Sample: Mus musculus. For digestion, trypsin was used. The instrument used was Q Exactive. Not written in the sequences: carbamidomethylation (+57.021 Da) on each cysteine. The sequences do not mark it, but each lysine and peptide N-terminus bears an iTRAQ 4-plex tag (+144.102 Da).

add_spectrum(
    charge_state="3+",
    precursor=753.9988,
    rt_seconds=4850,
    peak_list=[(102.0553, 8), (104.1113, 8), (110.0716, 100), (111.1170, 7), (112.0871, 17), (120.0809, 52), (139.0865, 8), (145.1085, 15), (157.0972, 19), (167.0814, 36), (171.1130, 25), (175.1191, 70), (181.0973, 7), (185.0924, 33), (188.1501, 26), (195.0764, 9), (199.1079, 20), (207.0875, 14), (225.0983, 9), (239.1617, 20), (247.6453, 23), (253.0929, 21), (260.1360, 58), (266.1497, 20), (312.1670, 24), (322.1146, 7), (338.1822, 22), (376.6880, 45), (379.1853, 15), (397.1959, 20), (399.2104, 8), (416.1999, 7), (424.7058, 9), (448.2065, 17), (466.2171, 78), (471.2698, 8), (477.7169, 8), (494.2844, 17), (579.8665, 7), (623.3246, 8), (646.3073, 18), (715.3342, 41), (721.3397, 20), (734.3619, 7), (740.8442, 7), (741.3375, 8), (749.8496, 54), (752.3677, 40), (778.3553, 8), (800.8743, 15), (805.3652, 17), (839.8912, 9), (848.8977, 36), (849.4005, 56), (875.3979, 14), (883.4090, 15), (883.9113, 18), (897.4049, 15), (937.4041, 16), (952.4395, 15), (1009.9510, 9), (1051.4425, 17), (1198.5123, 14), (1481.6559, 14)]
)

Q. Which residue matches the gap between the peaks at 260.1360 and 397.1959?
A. Spacing 137.0599 -> histidine (H), residue mass 137.0589.

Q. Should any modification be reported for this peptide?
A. Yes - phosphorylation on S3.

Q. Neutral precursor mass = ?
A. (m/z − 1.00728) × 3 = 2258.975 Da.

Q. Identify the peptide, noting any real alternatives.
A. DHS[Phospho]PTPSVFNSDEERYR (strong, 95%)

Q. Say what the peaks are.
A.
* 175.1191 = y1
* 338.1822 = y2
* 494.2844 = y3
* 247.6453 = y3++
* 623.3246 = y4
* 312.1670 = y4++
* 752.3677 = y5
* 376.6880 = y5++
* 477.7169 = y7++
* 749.8496 = y12++
* 848.8977 = y14++
* 260.1360 = b1
* 397.1959 = b2
* 734.3619 = y5-H2O
* 937.4041 = y7-NH3
* 1051.4425 = y8-NH3
* 1198.5123 = y9-NH3
* 1481.6559 = y12-NH3
* 740.8442 = y12-H2O++
* 741.3375 = y12-NH3++
* 839.8912 = y14-H2O++
* 883.4090 = y15-H3PO4++
* 379.1853 = b2-H2O
* 466.2171 = b3-H3PO4
* 424.7058 = b7-H3PO4++
* 721.3397 = p-H3PO4+++
* 157.0972 = int(PS-CO)
* 167.0814 = int(PS-H2O)
* 171.1130 = int(PT-CO)
* 181.0973 = int(PT-H2O)
* 185.0924 = int(PS)
* 199.1079 = int(PT)
* 102.0553 = E immonium
* 110.0716 = H immonium
* 112.0871 = R-NH3 immonium
* 120.0809 = F immonium
* 145.1085 = tag ion
* 849.4005 = y14++ M+1
* 883.9113 = y15-H3PO4++ M+1

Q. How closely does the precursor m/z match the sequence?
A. The calculated m/z is 753.9978, so the error is +1.3 ppm.

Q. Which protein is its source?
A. Pre-mRNA 3'-end-processing factor FIP1 (Fip1l1, Q9D824), residues 477 to 493.